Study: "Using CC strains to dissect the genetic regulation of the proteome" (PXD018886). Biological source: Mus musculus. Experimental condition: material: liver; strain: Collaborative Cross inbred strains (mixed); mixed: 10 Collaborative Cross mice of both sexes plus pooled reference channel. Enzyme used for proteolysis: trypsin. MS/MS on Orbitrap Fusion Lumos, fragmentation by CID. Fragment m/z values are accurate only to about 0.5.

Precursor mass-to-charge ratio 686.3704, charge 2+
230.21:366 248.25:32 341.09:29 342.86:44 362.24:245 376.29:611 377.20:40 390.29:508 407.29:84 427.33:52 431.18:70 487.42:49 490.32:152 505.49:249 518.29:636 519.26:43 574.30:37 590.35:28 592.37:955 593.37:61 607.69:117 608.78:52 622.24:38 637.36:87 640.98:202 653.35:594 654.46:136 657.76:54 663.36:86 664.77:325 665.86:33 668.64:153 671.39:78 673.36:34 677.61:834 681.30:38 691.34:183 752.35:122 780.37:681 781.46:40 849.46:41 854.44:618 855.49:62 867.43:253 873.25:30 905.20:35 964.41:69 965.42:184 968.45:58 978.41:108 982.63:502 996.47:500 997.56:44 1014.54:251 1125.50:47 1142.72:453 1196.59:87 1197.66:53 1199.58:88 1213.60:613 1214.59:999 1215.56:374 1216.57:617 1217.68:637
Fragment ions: {"362.24": "a1", "376.29": "y1", "377.20": "y1 13C", "390.29": "b1", "487.42": "y2-H2O", "490.32": "a2", "505.49": "y2", "518.29": "b2", "519.26": "b2 13C", "574.30": "y3-H2O", "592.37": "y3", "593.37": "y3 13C", "653.35": "a3", "663.36": "b3-H2O", "673.36": "y4-H2O", "677.61": "p-H2O++", "681.30": "b3", "691.34": "y4", "780.37": "b4", "781.46": "b4 13C", "849.46": "b5-H2O", "854.44": "y5", "855.49": "y5 13C", "867.43": "b5", "965.42": "y6-NH3", "968.45": "a6", "978.41": "b6-H2O", "982.63": "y6", "996.47": "b6", "997.56": "b6 13C"}
Rank 1: [+229.1629]-C[+57.0215]QYVSEK[+229.1629] (99%)
Mods: a TMT 6/10/11-plex tag on the N-terminus, carbamidomethylation on C1 and a TMT 6/10/11-plex tag on K7
Formula: C54[13C]8H100N12[15N]2O18S
Calculated mass: 1370.7270 Da
Precursor error: -0.5 ppm
Explained intensity: 57%
Backbone bonds with an ion: 6 of 6
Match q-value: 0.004
Specificity: one end was not made by the enzyme
Order not shown by the fragments: none